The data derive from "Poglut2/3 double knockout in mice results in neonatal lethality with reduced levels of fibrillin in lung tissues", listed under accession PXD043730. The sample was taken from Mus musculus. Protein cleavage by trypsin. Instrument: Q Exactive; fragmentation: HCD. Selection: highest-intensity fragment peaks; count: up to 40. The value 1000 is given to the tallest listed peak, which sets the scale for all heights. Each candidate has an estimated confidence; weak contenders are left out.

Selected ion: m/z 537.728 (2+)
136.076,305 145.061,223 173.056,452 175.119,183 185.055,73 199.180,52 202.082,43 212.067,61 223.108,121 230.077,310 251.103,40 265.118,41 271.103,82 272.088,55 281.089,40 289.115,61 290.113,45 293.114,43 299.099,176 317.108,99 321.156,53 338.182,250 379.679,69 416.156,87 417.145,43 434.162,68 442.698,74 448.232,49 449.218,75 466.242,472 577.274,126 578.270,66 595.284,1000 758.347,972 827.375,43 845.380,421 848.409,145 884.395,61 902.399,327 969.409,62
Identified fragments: {"136.076": "Y immonium", "145.061": "a2", "173.056": "b2", "175.119": "y1", "202.082": "a3", "212.067": "b3-H2O", "223.108": "int SY-CO", "230.077": "b3", "251.103": "int SY", "265.118": "int YE-CO", "289.115": "a4", "293.114": "int YE", "299.099": "b4-H2O", "317.108": "b4", "321.156": "y2-NH3", "338.182": "y2", "379.679": "y5++", "442.698": "y7-H2O++", "448.232": "y3-H2O", "449.218": "y3-NH3", "466.242": "y3", "577.274": "y4-H2O", "595.284": "y4", "758.347": "y5", "827.375": "y6-H2O", "845.380": "y6", "884.395": "y7-H2O", "902.399": "y7"}
Ranking:
- DGGSYEQYR, firm, 99%
Formula: C45H63N13O18 | Intensity explained: 88% | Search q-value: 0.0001 | Source protein: Extracellular sulfatase Sulf-2 (Sulf2, Q8CFG0) | Residues: 840-848 | Protein's organism: Mus musculus | Stretches of unproven order: D1-G2